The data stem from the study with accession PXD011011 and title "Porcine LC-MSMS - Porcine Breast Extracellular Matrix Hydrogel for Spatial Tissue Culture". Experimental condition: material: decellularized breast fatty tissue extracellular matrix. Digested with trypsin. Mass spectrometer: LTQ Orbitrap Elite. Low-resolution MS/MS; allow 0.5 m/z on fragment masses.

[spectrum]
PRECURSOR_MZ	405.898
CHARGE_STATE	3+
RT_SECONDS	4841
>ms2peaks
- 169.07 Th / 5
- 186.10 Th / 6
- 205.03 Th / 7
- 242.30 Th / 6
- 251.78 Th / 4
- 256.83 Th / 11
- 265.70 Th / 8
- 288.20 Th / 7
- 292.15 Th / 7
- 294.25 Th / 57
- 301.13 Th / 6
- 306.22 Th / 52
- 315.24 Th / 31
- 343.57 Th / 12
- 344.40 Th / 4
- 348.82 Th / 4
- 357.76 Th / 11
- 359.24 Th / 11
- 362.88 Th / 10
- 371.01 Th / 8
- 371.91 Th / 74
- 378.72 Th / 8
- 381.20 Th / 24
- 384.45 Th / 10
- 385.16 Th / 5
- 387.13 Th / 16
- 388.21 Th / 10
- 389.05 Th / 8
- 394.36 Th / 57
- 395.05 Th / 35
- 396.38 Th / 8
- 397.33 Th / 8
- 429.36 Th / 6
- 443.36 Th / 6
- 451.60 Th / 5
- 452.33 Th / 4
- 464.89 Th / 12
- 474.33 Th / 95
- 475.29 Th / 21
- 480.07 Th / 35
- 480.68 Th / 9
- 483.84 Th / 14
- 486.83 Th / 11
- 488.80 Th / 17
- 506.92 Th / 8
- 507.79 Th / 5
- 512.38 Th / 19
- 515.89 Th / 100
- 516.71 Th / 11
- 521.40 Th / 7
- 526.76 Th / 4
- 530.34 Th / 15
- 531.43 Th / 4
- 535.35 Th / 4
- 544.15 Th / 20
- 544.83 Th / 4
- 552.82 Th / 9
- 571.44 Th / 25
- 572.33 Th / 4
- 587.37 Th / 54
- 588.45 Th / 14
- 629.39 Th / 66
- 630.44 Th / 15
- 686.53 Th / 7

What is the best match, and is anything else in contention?
RSQASVLDAIR
Probability: 99%

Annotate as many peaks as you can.
256.83 b5-H2O(2+); 265.70 b5(2+); 288.20 y2; 294.25 y5(2+); 306.22 b6-H2O(2+); 315.24 b6(2+); 359.24 y3; 362.88 b7-H2O(2+); 371.91 b7(2+); 387.13 y7(2+); 429.36 b8(2+); 443.36 b4; 464.89 b9(2+); 474.33 y4; 475.29 y4 13C; 486.83 y9(2+); 512.38 b10-H2O(2+) or b5-H2O; 530.34 b5 or y10(2+); 587.37 y5; 588.45 y5 13C; 629.39 b6; 630.44 b6 13C; 686.53 y6

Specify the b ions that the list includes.
b4, b5, b6, b7, b8 and b9.